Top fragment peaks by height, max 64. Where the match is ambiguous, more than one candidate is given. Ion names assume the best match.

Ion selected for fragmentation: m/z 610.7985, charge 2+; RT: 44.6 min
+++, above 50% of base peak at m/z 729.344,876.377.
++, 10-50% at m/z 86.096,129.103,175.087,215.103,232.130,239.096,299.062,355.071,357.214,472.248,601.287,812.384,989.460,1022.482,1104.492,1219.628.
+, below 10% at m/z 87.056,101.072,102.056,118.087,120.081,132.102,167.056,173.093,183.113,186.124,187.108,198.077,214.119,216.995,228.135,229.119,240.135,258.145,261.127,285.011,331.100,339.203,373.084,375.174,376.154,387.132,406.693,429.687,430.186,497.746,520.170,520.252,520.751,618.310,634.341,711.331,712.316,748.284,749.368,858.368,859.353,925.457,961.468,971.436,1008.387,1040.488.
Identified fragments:
118.087,y1
232.130,y2
258.145,b2
357.214,b3
472.248,b4
601.287,b5
729.344,b6
876.377,b7
989.460,b8
214.119,y2-H2O
215.103,y2-NH3
240.135,b2-H2O
339.203,b3-H2O
711.331,b6-H2O
712.316,b6-NH3
812.384,b7-CH4SO
858.368,b7-H2O
859.353,b7-NH3
429.687,b7-H2O++
430.186,b7-NH3++
961.468,a8
228.135,int. LN
229.119,int. EV
261.127,int. M(+15.99)L
520.170,int. DEQM(+15.99)
86.096,immonium L/I
87.056,immonium N
101.072,immonium Q
102.056,immonium E
Likeliest peptide: KEVDEQM(+15.99)LNV [99%]
Mods: oxidation on M7
Formula: C50H85N13O20S
Backbone bonds with an ion: 8 of 9
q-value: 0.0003
Observed mass: 1219.582 Da
Residues the ladder does not order: K1-E2

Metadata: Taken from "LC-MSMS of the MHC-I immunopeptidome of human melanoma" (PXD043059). Derived from Homo sapiens. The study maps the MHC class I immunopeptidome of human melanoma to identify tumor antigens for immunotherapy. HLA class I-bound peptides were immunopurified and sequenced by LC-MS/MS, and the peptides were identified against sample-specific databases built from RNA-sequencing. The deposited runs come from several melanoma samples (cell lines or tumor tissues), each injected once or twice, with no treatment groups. No protease was added before measurement. The mass spectrometer used for acquisition was orbitrap.